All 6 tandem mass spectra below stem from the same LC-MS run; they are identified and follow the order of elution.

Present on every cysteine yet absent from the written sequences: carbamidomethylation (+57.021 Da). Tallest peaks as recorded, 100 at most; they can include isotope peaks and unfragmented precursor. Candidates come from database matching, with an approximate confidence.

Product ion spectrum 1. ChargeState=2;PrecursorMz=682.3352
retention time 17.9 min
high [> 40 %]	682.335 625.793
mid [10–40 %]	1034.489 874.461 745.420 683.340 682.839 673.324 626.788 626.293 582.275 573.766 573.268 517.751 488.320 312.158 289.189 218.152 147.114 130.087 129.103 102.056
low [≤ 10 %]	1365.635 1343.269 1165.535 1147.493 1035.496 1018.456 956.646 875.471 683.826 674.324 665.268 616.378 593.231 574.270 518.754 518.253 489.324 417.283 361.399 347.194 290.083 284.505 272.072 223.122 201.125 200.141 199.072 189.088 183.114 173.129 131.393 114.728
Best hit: LSECEEQAKAAK
Conf.: confident
Runners-up: none
Matched peaks:
y1	147.114
y2	218.152
y3	289.189
y4	417.283
y5	488.320
y6	616.378
y7	745.420
y8	874.461
y9	1034.489
y9²⁺	517.751
y10²⁺	582.275
y11²⁺	625.793
b2	201.125
y1-H2O	129.103
y1-NH3	130.087
y2-H2O	200.141
y10-H2O²⁺	573.268
b2-H2O	183.114
b3-H2O	312.158
a2	173.129
prec-H2O²⁺	673.324
prec²⁺	682.335
int EC-H2O	272.072
int EC	290.083
immonium E	102.056
y5 iso1	489.324
y9²⁺ iso1	518.253
y9²⁺ iso2	518.754
y10-H2O²⁺ iso1	573.766
y10-H2O²⁺ iso2	574.270
y11²⁺ iso1	626.293
prec²⁺ iso1	682.839
prec²⁺ iso2	683.340
y8 iso1	875.471
y9 iso1	1035.496

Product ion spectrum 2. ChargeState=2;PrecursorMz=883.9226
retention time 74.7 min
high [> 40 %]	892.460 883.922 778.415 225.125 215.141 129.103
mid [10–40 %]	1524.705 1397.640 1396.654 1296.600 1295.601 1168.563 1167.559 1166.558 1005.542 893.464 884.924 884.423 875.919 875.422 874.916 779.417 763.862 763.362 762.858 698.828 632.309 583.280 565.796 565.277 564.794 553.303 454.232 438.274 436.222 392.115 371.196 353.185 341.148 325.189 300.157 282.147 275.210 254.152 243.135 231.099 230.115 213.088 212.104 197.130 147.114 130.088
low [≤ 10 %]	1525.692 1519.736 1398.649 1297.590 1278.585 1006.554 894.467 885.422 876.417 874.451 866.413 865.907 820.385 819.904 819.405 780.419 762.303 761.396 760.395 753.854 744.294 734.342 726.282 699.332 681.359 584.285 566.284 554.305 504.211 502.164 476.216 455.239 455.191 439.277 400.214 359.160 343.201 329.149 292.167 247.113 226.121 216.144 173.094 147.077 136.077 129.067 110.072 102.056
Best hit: ELGATECIN[Deamidated]PQDYKK
Conf.: confident
Runners-up: none
Matched peaks:
y1	147.114
y2	275.210
y3	438.274
y4	553.303
y5	681.359
y6	778.415
y9	1166.558
y10	1295.601
y11	1396.654
y11²⁺	698.828
y12²⁺	734.342
y13	1524.705
y13²⁺	762.858
y14²⁺	819.405
b2	243.135
b3	300.157
b4	371.196
y1-H2O	129.103
y1-NH3	130.088
y10-NH3	1278.585
y13-H2O²⁺	753.854
b2-H2O	225.125
b3-H2O	282.147
b4-H2O	353.185
b5-H2O	454.232
b6-H2O	583.280
a1	102.056
a2	215.141
a4	343.201
prec-H2O²⁺	874.916
prec²⁺	883.922
int GA	129.067
int AT	173.094
int GAT-H2O	212.104
int N[Deamidated]P	213.088
int PQ	226.121
int GAT	230.115
int TE	231.099
int YK	292.167
int N[Deamidated]PQ	341.148
int GATE	359.160
int PQDY	504.211
int PQDYK	632.309
immonium Y	136.077
a2 iso1	216.144
y3 iso1	439.277
b5-H2O iso1	455.239
y4 iso1	554.305
b6-H2O iso1	584.285
y11²⁺ iso1	699.332
y13²⁺ iso1	763.362
y13²⁺ iso2	763.862
y6 iso1	779.417
y6 iso2	780.419
y14²⁺ iso1	819.904
prec-H2O²⁺ iso1	875.422
prec-H2O²⁺ iso2	875.919
prec-H2O²⁺ iso3	876.417
prec²⁺ iso1	884.423
prec²⁺ iso2	884.924
prec²⁺ iso3	885.422
y9 iso1	1167.559
y9 iso2	1168.563
y10 iso1	1296.600

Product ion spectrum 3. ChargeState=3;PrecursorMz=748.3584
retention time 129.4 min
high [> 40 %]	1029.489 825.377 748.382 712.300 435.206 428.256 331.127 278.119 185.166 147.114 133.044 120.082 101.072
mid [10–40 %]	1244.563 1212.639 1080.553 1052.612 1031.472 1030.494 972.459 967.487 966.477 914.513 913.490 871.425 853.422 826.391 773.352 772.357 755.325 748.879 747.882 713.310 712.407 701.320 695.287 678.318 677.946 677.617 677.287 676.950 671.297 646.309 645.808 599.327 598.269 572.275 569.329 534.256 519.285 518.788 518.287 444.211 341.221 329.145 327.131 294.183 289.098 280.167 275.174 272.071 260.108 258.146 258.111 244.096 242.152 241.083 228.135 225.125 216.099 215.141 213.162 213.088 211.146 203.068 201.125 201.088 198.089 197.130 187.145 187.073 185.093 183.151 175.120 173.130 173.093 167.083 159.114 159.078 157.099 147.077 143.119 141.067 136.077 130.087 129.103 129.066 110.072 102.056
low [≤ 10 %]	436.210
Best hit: SDQLQQ[Deamidated]AVQSQGFINYCQK
Conf.: fairly confident
Runners-up: SDQLQ[Deamidated]QAVQSQGFINYCQK, doubtful
The site of the modification is ambiguous.
Matched peaks for the leading candidate:
y1	147.114
y2	275.174
y3	435.206
y4	598.269
y5	712.300
y7	972.459
y8	1029.489
y10	1244.563
b2	203.068
b3	331.127
b4	444.211
b5	572.275
b6	701.320
b7	772.357
b8	871.425
y1-H2O	129.103
y1-NH3	130.087
y2-NH3	258.146
y5-NH3	695.287
y11-NH3²⁺	678.318
b7-NH3	755.325
b8-H2O	853.422
int QQ[Deamidated]A	329.145
immonium Q	101.072
immonium F	120.082
immonium C(cam)	133.044
immonium Y	136.077
y3 iso1	436.210
y5 iso1	713.310
y8 iso1	1030.494

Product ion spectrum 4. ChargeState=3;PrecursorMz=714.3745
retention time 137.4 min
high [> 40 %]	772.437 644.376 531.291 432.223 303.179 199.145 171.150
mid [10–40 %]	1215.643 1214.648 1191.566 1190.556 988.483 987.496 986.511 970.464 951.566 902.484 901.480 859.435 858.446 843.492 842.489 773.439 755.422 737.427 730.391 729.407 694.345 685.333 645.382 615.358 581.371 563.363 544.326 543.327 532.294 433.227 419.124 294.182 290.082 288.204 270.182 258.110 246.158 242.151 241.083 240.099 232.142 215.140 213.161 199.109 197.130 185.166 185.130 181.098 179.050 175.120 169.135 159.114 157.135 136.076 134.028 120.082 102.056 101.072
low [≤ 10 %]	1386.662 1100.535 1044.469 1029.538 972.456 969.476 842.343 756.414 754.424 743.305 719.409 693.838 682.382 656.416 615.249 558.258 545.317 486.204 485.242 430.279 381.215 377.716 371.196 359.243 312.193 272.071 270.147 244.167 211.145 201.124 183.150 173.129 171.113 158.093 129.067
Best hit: VVAPTISSPVCQ[Deamidated]EQLVEAGR
Conf.: confident
Runners-up: none
Matched peaks:
y1	175.120
y2	232.142
y3	303.179
y4	432.223
y5	531.291
y6	644.376
y7	772.437
y8	901.480
y10	1190.556
y12²⁺	693.838
b2	199.145
b3	270.182
b6	581.371
b10	951.566
y1-NH3	158.093
y7-H2O	754.424
y7-H2O²⁺	377.716
y12-NH3²⁺	685.333
b6-H2O	563.363
b8-H2O	737.427
a2	171.150
int AG	129.067
int PV-CO	169.135
int VA	171.113
int IS-CO	173.129
int PT-H2O	181.098
int LV-CO	185.166
int PV	197.130
int PT	199.109
int IS	201.124
int LV	213.161
int TI	215.140
int EQ-H2O	240.099
int QL	242.151
int EQ	258.110
int APT	270.147
int CQ[Deamidated]	290.082
int PTI-H2O	294.182
int PTI	312.193
int EQL	371.196
int CQ[Deamidated]E	419.124
int PVCQ[Deamidated]	486.204
int PVCQ[Deamidated]E	615.249
int PVCQ[Deamidated]EQ	743.305
immonium Q	101.072
immonium E	102.056
y4 iso1	433.227
y5 iso1	532.294
y6 iso1	645.382
y12²⁺ iso1	694.345
y7 iso1	773.439
y8 iso1	902.484
y10 iso1	1191.566

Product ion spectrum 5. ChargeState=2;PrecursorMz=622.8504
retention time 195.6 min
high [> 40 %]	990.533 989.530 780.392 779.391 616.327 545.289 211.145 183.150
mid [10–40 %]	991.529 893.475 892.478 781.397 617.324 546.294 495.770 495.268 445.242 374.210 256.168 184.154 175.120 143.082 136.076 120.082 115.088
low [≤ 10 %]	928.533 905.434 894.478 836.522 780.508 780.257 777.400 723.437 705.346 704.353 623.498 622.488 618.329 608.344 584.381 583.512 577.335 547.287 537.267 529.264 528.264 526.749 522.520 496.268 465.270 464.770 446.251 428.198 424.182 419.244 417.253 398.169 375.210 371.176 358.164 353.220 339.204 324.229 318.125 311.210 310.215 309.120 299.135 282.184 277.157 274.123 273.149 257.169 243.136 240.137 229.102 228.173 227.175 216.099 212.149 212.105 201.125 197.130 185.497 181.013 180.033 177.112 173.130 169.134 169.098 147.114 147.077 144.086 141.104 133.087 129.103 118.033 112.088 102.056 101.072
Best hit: [Carbamyl]-VIPLYAPLCR
Conf.: confident
Runners-up: none
Matched peaks:
y1	175.120
y4	545.289
y5	616.327
y6	779.391
y7	892.478
y8	989.530
y8²⁺	495.268
b1	143.082
b2	256.168
b3	353.220
y2-NH3	318.125
y4-NH3	528.264
a1	115.088
a2	228.173
int AP-CO	141.104
int AP	169.098
int IP-CO	183.150
int IP	211.145
int LC	274.123
int LY	277.157
int APL	282.184
int IPL	324.229
int PLC	371.176
int PLY	374.210
immonium R-NH3	112.088
immonium Y	136.076
b1 iso1	144.086
int IP-CO iso1	184.154
int IP iso1	212.149
b2 iso1	257.169
int PLY iso1	375.210
y8²⁺ iso1	495.770
y8²⁺ iso2	496.268
y4-NH3 iso1	529.264
y4 iso1	546.294
y6 iso1	780.392
y6 iso2	781.397
y7 iso1	893.475
y7 iso2	894.478
y8 iso1	990.533
y8 iso2	991.529

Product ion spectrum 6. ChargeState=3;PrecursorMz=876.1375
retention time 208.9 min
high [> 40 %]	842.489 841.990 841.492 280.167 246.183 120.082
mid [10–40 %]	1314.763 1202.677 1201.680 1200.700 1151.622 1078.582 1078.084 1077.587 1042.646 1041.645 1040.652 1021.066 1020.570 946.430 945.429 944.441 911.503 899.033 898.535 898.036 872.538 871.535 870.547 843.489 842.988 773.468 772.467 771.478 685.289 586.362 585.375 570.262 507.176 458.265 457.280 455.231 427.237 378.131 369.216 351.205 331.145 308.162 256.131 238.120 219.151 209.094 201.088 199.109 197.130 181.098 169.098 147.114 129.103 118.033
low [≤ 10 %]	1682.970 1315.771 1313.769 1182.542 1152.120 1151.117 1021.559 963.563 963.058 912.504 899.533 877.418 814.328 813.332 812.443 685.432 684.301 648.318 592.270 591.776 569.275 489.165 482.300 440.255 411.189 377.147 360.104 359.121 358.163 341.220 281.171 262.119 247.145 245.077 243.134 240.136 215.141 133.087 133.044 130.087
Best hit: EPVFNDELPASILCGIVSVKPN[Deamidated]VK
Conf.: confident
Runners-up: none
Matched peaks:
y1	147.114
y2	246.183
y4	458.265
y5	586.362
y6	685.432
y7	772.467
y8	871.535
y10	1041.645
y11	1201.680
y12	1314.763
y16	1682.970
y16²⁺	841.990
y17²⁺	898.535
y18²⁺	963.058
y19²⁺	1020.570
y20²⁺	1077.587
y21²⁺	1151.117
b8	944.441
y1-H2O	129.103
y1-NH3	130.087
y4-H2O	440.255
b2-H2O	209.094
b3-H2O	308.162
b4-H2O	455.231
b5-H2O	569.275
b5-NH3	570.262
b6-H2O	684.301
b6-NH3	685.289
b7-NH3	814.328
b11-NH3	1182.542
a2	199.109
int PA	169.098
int PV	197.130
int EL-CO	215.141
int VF-CO	219.151
int PAS-H2O	238.120
int EL	243.134
int VF	247.145
int PAS	256.131
int LCG	331.145
int DEL	358.163
int NDE	359.121
int LPAS	369.216
int FND	377.147
int PASIL	482.300
immonium F	120.082
immonium C(cam)	133.044
y7 iso1	773.468
y16²⁺ iso1	842.489
y16²⁺ iso2	842.988
y16²⁺ iso3	843.489
y8 iso1	872.538
y17²⁺ iso1	899.033
y17²⁺ iso2	899.533
y18²⁺ iso1	963.563
y19²⁺ iso1	1021.066
y19²⁺ iso2	1021.559
y10 iso1	1042.646
y20²⁺ iso1	1078.084
y20²⁺ iso2	1078.582
y21²⁺ iso1	1151.622
y21²⁺ iso2	1152.120
y11 iso1	1202.677
y12 iso1	1315.771

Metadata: The material is from Homo sapiens. Conditions of this sample: method: Q Exactive, LC-MS/MS. Digestion of the proteins employed trypsin. Ions fragmented via HCD.